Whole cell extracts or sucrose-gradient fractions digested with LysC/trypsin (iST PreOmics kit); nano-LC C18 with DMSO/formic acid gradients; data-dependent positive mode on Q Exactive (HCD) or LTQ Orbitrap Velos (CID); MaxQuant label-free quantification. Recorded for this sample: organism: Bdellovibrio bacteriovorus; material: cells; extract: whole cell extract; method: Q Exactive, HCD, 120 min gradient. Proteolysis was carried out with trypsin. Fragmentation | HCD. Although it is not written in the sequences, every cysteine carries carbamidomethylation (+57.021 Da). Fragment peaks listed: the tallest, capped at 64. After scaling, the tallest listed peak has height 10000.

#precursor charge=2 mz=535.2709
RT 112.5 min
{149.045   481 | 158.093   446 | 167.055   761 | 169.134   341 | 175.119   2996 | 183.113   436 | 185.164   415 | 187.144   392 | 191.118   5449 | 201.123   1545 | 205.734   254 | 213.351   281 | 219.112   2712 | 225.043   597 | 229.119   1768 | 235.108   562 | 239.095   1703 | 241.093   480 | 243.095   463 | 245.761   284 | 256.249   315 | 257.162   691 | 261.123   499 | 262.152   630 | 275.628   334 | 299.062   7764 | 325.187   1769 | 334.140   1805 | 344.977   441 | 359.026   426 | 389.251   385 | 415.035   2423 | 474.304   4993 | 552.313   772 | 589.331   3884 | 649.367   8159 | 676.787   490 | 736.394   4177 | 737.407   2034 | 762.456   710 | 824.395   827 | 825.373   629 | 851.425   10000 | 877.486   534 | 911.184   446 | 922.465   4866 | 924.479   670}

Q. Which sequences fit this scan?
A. FADFDSLVR
How sure: 99%

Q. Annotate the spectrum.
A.
mz,ion
175.119,y_1+
474.304,y_4+
589.331,y_5+
736.394,y_6+
851.425,y_7+
922.465,y_8+
219.112,b_2+
334.140,b_3+
158.093,y_1-NH3+
257.162,y_2-NH3+
191.118,a_2+
183.113,int SL-H2O
201.123,int SL

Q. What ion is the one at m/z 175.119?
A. mz=175.119; ion=y_1+; description=the last residue (R), charge 1+

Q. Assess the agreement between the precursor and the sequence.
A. The error is +3.0 ppm relative to the theoretical m/z of 535.2693.

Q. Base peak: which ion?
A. The m/z 851.425 peak is y_7+, meaning the last 7 residues (DFDSLVR), charge 1+.